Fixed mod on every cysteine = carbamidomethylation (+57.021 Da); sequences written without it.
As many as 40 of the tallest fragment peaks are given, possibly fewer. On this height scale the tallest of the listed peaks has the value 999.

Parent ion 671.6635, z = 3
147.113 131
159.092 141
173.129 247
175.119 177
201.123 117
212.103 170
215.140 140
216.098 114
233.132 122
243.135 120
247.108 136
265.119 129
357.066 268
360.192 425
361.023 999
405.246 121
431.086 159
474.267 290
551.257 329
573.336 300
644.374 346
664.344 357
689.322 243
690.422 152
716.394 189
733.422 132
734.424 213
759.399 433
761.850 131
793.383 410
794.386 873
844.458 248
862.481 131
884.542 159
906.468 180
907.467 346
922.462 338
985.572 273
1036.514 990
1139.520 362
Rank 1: YTILPNTAGCYDAVEAVR
Chance of being right: 99%
Competing matches: nothing close
Monoisotopic mass: 2011.9673 Da; Mass error: +0.7 ppm; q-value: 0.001; From protein: Thiazole synthase (thiG, Q9I6B4); Precursor neutral mass: 2011.969 Da; Order taken from the database: Y1-T2, P5-A8, G9-C10, E15-V17
Annotation: 175.119 = y1; 247.108 = b2-H2O; 265.119 = b2; 360.192 = b3-H2O; 474.267 = y4; 573.336 = y5; 644.374 = y6; 759.399 = y7; 761.850 = y14^2; 922.462 = y8; 1139.520 = y10

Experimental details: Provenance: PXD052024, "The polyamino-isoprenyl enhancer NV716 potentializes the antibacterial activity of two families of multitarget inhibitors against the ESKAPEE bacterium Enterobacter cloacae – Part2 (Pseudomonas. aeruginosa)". The sample originates from Pseudomonas aeruginosa BWHPSA046. The digesting enzyme was trypsin. Instrument used: Q Exactive Plus. Charge deconvolution was applied to those fragments whose charge was readable.